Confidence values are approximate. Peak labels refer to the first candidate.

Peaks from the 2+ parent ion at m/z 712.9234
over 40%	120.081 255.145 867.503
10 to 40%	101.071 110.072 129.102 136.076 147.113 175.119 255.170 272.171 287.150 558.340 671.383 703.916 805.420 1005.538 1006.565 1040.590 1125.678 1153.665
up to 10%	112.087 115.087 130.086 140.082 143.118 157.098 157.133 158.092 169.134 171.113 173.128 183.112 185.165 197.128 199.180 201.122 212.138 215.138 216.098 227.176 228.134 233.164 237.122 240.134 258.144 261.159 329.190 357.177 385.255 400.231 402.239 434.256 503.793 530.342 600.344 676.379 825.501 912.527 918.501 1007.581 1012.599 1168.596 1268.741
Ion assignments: 175.119 [y(1)+ +R] | 272.171 [y(2)+ +P] | 385.255 [y(3)+ +L] | 600.344 [y(5)+ +SQ] | 671.383 [y(6)+ +A] | 867.503 [y(8)+ +PV] | 434.256 [y(8)++] | 255.170 [b(2)+ +(+27.99)-IL] | 402.239 [b(3)+ +F] | 558.340 [b(4)+ +R] | 825.501 [b(7)+ +PVA] | 912.527 [b(8)+ +S] | 1040.590 [b(9)+ +Q] | 1153.665 [b(10)+ +L] | 158.092 [y(1)-NH3+] | 255.145 [y(2)-NH3+] | 503.793 [y(9)-NH3++] | 227.176 [a(2)+] | 530.342 [a(4)+] | 1012.599 [a(9)+] | 1125.678 [a(10)+] | 703.916 [precursor-H2O++] | 143.118 [VA-CO internal] | 169.134 [PV-CO internal] | 171.113 [VA internal] | 197.128 [PV internal] | 216.098 [SQ internal] | 233.164 [LF-CO internal] | 240.134 [VAS-H2O internal] | 258.144 [VAS internal] | 261.159 [LF internal] | 101.071 [immonium Q] | 112.087 [immonium R-NH3] | 120.081 [immonium F]
Call: (+27.99)-ILFRPVASQLPR (fairly confident)
Modifications: formylation on the N-terminus | Matched intensity: 66% | Bonds covered: 9 of 11 | Protein: Prohibitin 1 (PHB1, P35232) | Residues: 94-105 | Measured neutral mass: 1423.832 Da | Residues the ladder does not order: I1-L2, P5-V6

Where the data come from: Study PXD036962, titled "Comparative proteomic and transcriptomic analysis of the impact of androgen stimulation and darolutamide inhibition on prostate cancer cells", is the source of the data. Species sampled: Homo sapiens. Sample details: strain: VCaP; material: prostate cancer cell line. The proteins had been digested by trypsin. The measurements used Q Exactive Plus as the mass spectrometer and HCD for fragmentation.